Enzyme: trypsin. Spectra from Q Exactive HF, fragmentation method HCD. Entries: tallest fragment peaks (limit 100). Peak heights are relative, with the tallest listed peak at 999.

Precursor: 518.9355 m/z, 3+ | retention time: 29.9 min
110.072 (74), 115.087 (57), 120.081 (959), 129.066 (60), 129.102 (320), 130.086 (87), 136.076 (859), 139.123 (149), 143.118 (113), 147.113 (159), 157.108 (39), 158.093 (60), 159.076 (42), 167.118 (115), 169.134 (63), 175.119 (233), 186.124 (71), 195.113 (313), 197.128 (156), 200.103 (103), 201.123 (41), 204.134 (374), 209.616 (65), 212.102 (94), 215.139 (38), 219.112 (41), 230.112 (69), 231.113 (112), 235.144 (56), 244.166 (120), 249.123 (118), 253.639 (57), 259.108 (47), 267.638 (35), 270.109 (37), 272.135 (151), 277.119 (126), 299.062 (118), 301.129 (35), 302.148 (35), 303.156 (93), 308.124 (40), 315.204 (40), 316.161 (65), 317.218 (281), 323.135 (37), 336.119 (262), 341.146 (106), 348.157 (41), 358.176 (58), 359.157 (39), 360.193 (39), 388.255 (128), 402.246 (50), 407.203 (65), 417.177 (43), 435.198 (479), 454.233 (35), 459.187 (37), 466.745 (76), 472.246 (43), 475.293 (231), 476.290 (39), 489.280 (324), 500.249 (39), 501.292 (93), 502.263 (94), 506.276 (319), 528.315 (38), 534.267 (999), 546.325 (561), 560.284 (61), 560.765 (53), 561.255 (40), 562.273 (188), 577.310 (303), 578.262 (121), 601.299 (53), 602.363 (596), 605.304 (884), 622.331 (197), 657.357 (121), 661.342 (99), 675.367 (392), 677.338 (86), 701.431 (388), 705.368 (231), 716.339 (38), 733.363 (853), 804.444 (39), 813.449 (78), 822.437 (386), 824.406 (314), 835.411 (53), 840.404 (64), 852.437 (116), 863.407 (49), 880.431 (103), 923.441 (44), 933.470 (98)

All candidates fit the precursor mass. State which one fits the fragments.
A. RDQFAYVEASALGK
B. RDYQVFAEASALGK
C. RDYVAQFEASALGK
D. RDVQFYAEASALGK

Final answer: C, RDYVAQFEASALGK. The number of matched b and y ions is 9 for A, 10 for B, 15 for C and 9 for D.

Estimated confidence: firm
Assignments: 534.27 (b4+), 120.08 (F immonium), 605.30 (b5+), 136.08 (Y immonium), 733.36 (b6+), 546.33 (y6+), 435.20 (b3+), 675.37 (y7+), 822.44 (y8+), 204.13 (y2+), 129.10 (y1-H2O+), 506.28 (a4+), 577.31 (a5+), 317.22 (y3+), 705.37 (a6+), 147.11 (y1+), 272.14 (b2+), 388.26 (y4+), 277.12 (internal FE), 657.36 (y7-H2O+), 249.12 (internal FE-CO), 852.44 (a7+), 200.10 (internal AQ), 880.43 (b7+), 933.47 (y9-NH3+), 212.10 (internal ASA-H2O), 502.26 (y10-H2O++), 303.16 (b5++), 130.09 (y1-NH3+), 466.75 (y9-H2O++), 186.12 (y2-H2O+), 230.11 (internal ASA), 407.20 (a3+), 358.18 (b6-H2O++), 863.41 (b7-NH3+), 259.11 (internal FE-H2O), 159.08 (internal AS), 348.16 (internal FEA), 359.16 (internal EASA), 716.34 (b6-NH3+), 528.32 (y6-H2O+), 267.64 (b4++)